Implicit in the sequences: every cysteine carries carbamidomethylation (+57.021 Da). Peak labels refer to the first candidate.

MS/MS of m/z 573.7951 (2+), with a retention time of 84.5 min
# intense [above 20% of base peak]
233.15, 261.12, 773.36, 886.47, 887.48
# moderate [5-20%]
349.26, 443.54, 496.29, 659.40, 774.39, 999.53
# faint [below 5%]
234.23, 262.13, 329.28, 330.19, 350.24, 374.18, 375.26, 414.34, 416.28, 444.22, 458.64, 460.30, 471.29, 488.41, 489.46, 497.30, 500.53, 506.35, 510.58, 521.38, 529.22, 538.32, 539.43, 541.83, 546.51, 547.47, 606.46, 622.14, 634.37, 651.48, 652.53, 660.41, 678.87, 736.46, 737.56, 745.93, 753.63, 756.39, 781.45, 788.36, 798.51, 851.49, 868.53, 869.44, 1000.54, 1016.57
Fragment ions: 233.15 a2 | 261.12 b2 | 262.13 y2 | 349.26 y3 | 350.24 y3 iso1 | 374.18 b3 | 460.30 a4 | 488.41 b4 | 489.46 b4 iso1 | 496.29 y4 | 497.30 y4 iso1 | 500.53 y8(2+) | 634.37 b5-NH3 | 651.48 b5 | 659.40 y5 | 660.41 y5 iso1 | 756.39 y6-NH3 | 773.36 y6 | 774.39 y6 iso1 | 798.51 b6 | 869.44 y7-NH3 | 886.47 y7 | 887.48 y7 iso1 | 999.53 y8 | 1000.54 b8
Best candidate: FLINYFSDK
Confidence: confident, 99%
Other candidates: none
Mods: none; Formula: C56H79N11O15; Theoretical neutral mass: 1145.5757 Da; Precursor mass error: -0.1 ppm; Explained intensity: 85%; Bonds covered: 8 of 8; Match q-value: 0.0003; Precursor neutral mass: 1145.576 Da

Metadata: The study covers Mesomycoplasma hyopneumoniae 232 and Mycoplasma feriruminatoris. Recorded for this sample: strain: 232; material: cells; medium: Hayflick medium without glucose with 0.5% sodium pyruvate; time: 48 h growth. Proteolytic enzyme: trypsin. Spectra were acquired by CID fragmentation; the instrument was LTQ Orbitrap Velos. Fragments were measured at unit resolution, so match them within 0.5 m/z.